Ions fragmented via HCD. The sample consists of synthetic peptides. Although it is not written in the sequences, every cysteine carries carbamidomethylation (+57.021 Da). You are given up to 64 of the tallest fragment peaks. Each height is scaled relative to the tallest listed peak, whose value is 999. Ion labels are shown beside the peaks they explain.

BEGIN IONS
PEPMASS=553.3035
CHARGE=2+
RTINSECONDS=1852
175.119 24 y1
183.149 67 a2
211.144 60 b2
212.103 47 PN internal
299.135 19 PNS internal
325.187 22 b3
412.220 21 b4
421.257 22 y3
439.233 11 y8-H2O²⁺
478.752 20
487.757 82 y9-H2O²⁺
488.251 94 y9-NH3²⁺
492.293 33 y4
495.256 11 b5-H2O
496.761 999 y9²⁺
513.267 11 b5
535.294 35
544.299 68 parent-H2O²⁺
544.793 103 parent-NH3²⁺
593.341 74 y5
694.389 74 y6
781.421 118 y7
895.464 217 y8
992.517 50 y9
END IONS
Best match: LPNSTTAFVR
Confidence: 99%
Chemical formula: C49H80N14O15 | Matched intensity: 98% | Bonds covered: 8 of 9 | Stretches of unproven order: F8-V9